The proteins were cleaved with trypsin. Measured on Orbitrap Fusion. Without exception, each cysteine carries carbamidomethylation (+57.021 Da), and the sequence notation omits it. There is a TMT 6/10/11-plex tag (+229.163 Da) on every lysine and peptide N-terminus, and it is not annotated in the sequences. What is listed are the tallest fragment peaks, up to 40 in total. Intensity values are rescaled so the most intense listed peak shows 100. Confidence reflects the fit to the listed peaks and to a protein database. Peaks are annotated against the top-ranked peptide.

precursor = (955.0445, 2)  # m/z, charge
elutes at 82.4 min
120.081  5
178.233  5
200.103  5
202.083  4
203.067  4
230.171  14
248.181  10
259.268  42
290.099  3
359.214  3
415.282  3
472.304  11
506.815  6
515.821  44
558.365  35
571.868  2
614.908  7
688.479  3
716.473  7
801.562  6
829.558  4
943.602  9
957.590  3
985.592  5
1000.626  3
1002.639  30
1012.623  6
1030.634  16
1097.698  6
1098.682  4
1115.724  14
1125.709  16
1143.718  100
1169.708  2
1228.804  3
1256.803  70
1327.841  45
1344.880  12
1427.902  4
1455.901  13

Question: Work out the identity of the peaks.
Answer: 359.214 (b1 +E) | 716.473 (b2 +K) | 829.558 (b3 +I) | 943.602 (b4 +N) | 1030.634 (b5 +S) | 1143.718 (b6 +L) | 1256.803 (b7 +I) | 1327.841 (b8 +A) | 1455.901 (b9 +Q) | 202.083 (y2-H2O) | 203.067 (y2-NH3) | 290.099 (y3-NH3) | 1012.623 (b5-H2O) | 1125.709 (b6-H2O) | 688.479 (a2) | 801.562 (a3) | 1002.639 (a5) | 1115.724 (a6) | 1228.804 (a7) | 1427.902 (a9) | 200.103 (int. AQ) | 120.081 (F immonium) | 230.171 (whole tag)

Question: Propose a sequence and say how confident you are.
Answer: EKINSLIAQFSNS, 99%

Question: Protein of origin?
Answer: AB hydrolase superfamily protein YisY (yisY, O06734), residues 256 to 268.

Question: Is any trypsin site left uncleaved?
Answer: Yes: after K2 (1 in all).

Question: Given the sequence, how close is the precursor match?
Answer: With a calculated m/z of 955.0434, the error comes to +1.2 ppm.

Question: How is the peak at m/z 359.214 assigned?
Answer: The peak at m/z 359.214 is b1: the first residue (E), charge 1+.